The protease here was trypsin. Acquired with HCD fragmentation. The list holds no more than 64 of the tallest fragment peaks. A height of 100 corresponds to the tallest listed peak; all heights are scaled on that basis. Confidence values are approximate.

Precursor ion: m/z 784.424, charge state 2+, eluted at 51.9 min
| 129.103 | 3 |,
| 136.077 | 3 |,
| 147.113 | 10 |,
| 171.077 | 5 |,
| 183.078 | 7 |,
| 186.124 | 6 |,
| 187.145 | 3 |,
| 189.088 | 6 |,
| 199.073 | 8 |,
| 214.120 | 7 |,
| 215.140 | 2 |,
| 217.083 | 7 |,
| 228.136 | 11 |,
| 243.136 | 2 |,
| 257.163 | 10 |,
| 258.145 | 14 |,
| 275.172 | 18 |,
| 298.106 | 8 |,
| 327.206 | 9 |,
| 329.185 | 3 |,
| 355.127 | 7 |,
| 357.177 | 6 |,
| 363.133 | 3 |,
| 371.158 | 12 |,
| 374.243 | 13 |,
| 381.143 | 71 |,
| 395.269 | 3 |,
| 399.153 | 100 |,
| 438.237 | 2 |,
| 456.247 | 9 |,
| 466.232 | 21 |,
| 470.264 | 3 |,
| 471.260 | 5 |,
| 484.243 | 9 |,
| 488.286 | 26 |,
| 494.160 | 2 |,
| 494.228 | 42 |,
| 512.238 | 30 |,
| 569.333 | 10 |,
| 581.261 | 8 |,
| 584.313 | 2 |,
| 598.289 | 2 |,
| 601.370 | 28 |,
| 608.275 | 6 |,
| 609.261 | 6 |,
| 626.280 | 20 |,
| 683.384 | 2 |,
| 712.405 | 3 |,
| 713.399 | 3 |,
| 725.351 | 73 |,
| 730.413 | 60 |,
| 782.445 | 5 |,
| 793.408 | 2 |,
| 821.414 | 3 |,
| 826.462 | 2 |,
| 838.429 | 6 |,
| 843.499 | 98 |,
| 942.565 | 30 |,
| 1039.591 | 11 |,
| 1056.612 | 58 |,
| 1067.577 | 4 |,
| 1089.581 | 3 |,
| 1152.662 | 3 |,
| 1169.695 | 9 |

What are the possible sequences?
1. (pyro)-QADTLNVIELNVQK, very high, 99%

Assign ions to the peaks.
399.153: b4, 843.499: y7, 725.351: b7, 381.143: b4-H2O, 730.413: y6, 1056.612: y9, 494.228: b5-H2O, 942.565: y8, 512.238: b5, 601.370: y5, 488.286: y4, 626.280: b6, 275.172: y2, 258.145: y2-NH3, 374.243: y3, 371.158: a4, 228.136: internal LN, 1039.591: y9-NH3, 257.163: y2-H2O, 147.113: y1, 456.247: internal NVIE, 1169.695: y10, 327.206: internal LNV, 484.243: a5, 298.106: b3, 199.073: internal DT-H2O, 183.078: b2, 217.083: internal DT, 214.120: internal NV, 357.177: internal ELN, 608.275: b6-H2O, 609.261: b6-NH3, 189.088: internal DT-CO, 838.429: b8, 186.124: internal NV-CO, 471.260: y4-NH3, 329.185: internal TLN, 712.405: y6-H2O, 129.103: y1-H2O, 1152.662: y10-NH3, 470.264: internal IELN, 187.145: internal TL-CO, 821.414: b8-NH3, 243.136: internal IE, 598.289: a6, 215.140: internal TL

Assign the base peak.
The peak at m/z 399.153 is assigned to b4, which represents the first 4 residues (QADT), charge 1+.

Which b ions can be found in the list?
b2, b3, b4, b5, b6, b7 and b8.

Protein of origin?
Syntaxin-11 (STX11, O75558), residues 238 to 251.

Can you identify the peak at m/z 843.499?
The annotation at m/z 843.499 is y7, which stands for the last 7 residues (IELNVQK), charge 1+.